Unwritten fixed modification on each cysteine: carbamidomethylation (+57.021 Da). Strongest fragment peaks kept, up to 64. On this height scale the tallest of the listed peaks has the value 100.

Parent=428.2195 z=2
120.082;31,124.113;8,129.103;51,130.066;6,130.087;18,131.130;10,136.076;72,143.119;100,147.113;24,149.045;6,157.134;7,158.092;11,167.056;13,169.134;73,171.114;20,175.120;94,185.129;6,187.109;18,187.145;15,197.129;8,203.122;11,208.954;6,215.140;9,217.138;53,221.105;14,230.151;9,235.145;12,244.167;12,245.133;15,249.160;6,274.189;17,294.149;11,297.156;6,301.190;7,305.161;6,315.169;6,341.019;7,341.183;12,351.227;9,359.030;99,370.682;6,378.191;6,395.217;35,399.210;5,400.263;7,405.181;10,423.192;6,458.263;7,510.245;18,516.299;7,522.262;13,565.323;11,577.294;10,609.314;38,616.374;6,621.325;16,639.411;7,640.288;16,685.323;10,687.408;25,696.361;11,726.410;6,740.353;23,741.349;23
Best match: GLYVEM[+15.9949]K
P(correct): 0.99
Mods: oxidation on M6
Molecular formula: C38H62N8O12S
Calculated monoisotopic mass: 854.4208 Da
Precursor mass error: +4.3 ppm
Matched intensity: 29%
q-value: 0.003
Measured neutral mass: 854.424 Da
Residues the ladder does not order: G1-L2
What each peak is:
129.103: y1-H2O
130.087: y1-NH3
136.076: Imm-Y
143.119: a2
147.113: y1
171.114: b2
230.151: y2-CH4SO
294.149: y2
405.181: y3-H2O
423.192: y3
458.263: y4-CH4SO
522.262: y4
621.325: y5-CH4SO
685.323: y5

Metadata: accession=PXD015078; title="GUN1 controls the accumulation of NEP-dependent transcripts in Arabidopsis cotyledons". Taxonomy: Arabidopsis thaliana. Conditions of this sample: strain: Col-0; genotype: wild type; material: seedlings (cotyledons); treatment: none (no lincomycin); time: 6 days after sowing; extract: soluble protein fraction. The protein sample was treated with trypsin for digestion. For these measurements the instrument was Q Exactive.